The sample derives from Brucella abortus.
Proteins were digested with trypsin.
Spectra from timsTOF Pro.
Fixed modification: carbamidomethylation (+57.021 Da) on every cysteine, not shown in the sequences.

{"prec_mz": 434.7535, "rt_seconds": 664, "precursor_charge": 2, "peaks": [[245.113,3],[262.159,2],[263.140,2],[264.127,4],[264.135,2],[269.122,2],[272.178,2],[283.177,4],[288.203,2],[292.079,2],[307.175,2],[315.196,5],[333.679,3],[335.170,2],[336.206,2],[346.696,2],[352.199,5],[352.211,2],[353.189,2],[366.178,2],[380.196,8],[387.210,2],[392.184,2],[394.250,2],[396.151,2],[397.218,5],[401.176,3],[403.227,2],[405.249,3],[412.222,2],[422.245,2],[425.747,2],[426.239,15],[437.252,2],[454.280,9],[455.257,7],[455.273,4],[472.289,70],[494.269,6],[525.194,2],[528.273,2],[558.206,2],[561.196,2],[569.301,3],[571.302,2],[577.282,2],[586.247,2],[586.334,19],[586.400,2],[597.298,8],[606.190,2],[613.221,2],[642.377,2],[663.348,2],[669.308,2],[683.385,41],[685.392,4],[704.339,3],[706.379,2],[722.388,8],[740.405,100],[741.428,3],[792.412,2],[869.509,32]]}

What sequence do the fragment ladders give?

The neutral mass calculated from the precursor m/z 434.7535 and charge 2+ is 867.492 Da.

The y series is read from the C-terminus and starts from water plus a proton (19.018):
y? 472.289: +453.271 = a gap, not read here
y? 586.334: +114.045 = N
y? 683.385: +97.051 = P
y? 740.405: +57.020 = G
Last y -> MH+ (whole peptide): 128.09 = K

b series, read from the N-terminus, starting from a proton (1.007):
b? 283.177: +282.170 = a gap, not read here
b? 397.218: +114.041 = N
b? 494.269: +97.051 = P
(MH+ - H2O) less the final b ion: 356.22 = a gap, not read here

What the steps support is KGPNP[gap 356.22]; they leave the rest open.

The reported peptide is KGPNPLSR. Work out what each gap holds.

356.22: LSR, 356.217 by calculation
Its calculated mass is 867.493 Da, and the precursor gives 867.492.

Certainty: 0.99
Ions assigned: {"740.405": "y7", "472.289": "y4", "683.385": "y6", "586.334": "y5", "426.239": "precursor-NH3^2+", "454.280": "y4-H2O", "380.196": "b4-NH3", "722.388": "y7-H2O", "455.257": "y4-NH3", "494.269": "b5", "397.218": "b4", "283.177": "b3", "333.679": "y6-NH3^2+", "569.301": "y5-NH3", "269.122": "int. GPN", "425.747": "precursor-H2O^2+", "366.178": "int. GPNP", "412.222": "int. NPLS"}